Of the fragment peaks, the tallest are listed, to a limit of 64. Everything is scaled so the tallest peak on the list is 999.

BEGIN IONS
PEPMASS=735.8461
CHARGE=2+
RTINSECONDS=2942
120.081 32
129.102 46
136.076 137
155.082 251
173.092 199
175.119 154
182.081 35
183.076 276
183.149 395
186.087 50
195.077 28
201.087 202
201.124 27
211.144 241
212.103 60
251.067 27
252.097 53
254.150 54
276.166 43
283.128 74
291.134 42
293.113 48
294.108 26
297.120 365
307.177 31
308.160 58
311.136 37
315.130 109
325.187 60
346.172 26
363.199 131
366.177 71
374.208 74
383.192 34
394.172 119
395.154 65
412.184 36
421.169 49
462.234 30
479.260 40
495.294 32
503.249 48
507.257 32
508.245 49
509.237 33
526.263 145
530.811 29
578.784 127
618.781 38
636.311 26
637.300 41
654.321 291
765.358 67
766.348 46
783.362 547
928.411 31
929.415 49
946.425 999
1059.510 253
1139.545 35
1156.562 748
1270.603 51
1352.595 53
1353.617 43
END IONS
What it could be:
1) EANPLYEQYSTR	99%
Monoisotopic mass: 1469.6787 Da | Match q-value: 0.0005 | Observed mass: 1469.678 Da | Order not fixed by the main ion series: E1-A2
Fragment annotation: 136.076 (imm(Y)), 173.092 (a2), 175.119 (y1), 183.076 (b2-H2O), 183.149 (PL-CO internal), 186.087 (AN internal), 201.087 (b2), 211.144 (PL internal), 212.103 (NP internal), 276.166 (y2), 293.113 (YE internal), 297.120 (b3-H2O), 315.130 (b3), 325.187 (NPL internal), 346.172 (y3-NH3), 363.199 (y3), 374.208 (PLY internal), 394.172 (b4-H2O), 395.154 (b4-NH3), 412.184 (b4), 421.169 (YEQ internal), 503.249 (PLYE internal), 507.257 (b5-H2O), 508.245 (b5-NH3), 509.237 (y4-NH3), 526.263 (y4), 578.784 (y9++), 636.311 (y5-H2O), 654.321 (y5), 765.358 (y6-H2O), 783.362 (y6), 928.411 (b8-NH3), 946.425 (y7), 1059.510 (y8), 1139.545 (y9-NH3), 1156.562 (y9), 1270.603 (y10)

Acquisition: The protease here was trypsin.